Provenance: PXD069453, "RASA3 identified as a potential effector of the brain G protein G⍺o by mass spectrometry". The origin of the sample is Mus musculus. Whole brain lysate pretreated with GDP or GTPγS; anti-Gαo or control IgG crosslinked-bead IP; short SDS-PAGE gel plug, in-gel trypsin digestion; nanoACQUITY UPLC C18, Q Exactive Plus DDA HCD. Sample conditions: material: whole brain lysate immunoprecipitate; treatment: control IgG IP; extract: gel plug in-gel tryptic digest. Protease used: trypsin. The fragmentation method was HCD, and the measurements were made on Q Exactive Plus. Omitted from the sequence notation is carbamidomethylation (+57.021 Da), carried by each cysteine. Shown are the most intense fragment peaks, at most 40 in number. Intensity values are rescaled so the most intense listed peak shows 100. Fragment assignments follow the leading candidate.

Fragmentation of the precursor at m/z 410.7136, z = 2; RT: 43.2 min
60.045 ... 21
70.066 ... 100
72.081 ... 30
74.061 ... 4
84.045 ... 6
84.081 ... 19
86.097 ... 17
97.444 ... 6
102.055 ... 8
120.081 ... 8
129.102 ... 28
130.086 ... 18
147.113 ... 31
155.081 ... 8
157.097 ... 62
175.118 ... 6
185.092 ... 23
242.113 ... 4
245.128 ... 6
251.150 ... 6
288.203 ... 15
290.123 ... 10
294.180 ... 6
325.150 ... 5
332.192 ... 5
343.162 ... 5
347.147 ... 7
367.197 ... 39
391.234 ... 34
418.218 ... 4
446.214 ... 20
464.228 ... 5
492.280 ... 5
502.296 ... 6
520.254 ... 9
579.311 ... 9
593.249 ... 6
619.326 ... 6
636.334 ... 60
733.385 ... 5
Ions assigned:
* 147.113 = y1 +K
* 294.180 = y2 +F
* 391.234 = y3 +P
* 492.280 = y4 +T
* 579.311 = y5 +S
* 636.334 = y6 +G
* 733.385 = y7 +P
* 367.197 = y7^2
* 185.092 = b2 +SP
* 242.113 = b3 +G
* 129.102 = y1-H2O
* 130.086 = y1-NH3
* 60.045 = a1
* 157.097 = a2
* 155.081 = int PG
* 245.128 = int PF
* 343.162 = int PGST
* 70.066 = imm P
* 74.061 = imm T
* 84.081 = imm K-NH3
* 120.081 = imm F
Sequence: SPGSTPFK - very strong, 99%
PTMs: none
Calculated mass: 819.4127 Da
Precursor error: -0.0 ppm
Matched intensity: 74%
Protein: LIM and calponin homology domains-containing protein 1 (Limch1, Q3UH68)
Position in protein: 757-764
Organism: Mus musculus
Neutral mass: 819.413 Da
Residues the ladder does not order: none